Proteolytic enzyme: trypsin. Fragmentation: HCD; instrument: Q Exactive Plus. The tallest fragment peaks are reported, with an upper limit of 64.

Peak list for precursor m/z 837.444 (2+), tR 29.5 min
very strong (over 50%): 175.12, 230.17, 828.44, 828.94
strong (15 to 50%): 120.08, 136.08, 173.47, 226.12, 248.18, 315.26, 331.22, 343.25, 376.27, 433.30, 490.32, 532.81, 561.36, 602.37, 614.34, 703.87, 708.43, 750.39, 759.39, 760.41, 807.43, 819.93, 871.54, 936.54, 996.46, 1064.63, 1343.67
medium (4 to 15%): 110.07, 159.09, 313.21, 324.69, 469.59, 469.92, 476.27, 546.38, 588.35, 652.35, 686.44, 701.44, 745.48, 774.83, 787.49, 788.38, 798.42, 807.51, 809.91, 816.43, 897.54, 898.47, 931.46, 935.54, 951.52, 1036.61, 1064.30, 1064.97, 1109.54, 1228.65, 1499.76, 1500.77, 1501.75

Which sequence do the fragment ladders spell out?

Since the precursor at m/z 837.444 has charge 2+, its neutral mass is 1672.873 Da.

b ladder, starting at 1.007 for a proton, read from the N-terminus:
b1 343.25: +342.24 = L/I with the terminal +229.16
b2 490.32: +147.07 = F
b3 561.36: +71.04 = A
b4 708.43: +147.07 = F
b6 936.54: +228.11 = tentatively D + L/I, or E + V, or M + P, order unknown
b8 1228.65: +292.11 = tentatively E + Y, order unknown
b9 1343.67: +115.02 = D
b10 1499.76: +156.09 = R
From the end of the b ladder to the whole peptide (MH+, less water): 156.11 = R

What the steps support is (tmt)-LFAF<228.11><292.11>DRR; they leave the rest open. Any L could be I.

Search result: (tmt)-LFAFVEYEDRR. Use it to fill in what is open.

VE accounts for the 228.11 gap (calc. 228.111).
YE accounts for the 292.11 gap (calc. 292.106).
The whole peptide comes to 1672.878 Da, against 1672.873 measured.

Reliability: 99%
Fragment matches: 120.08 is imm. F, 136.08 is imm. Y, 175.12 is y1, 230.17 is tag ion, 313.21 is y2-H2O, 315.26 is a1, 331.22 is y2, 343.25 is b1, 490.32 is b2, 561.36 is b3, 708.43 is b4, 750.39 is b10 2+, 828.44 is prec-H2O 2+, 828.94 is prec-NH3 2+, 936.54 is b6, 1228.65 is b8, 1343.67 is b9, 1499.76 is b10, 1500.77 is b10 M+1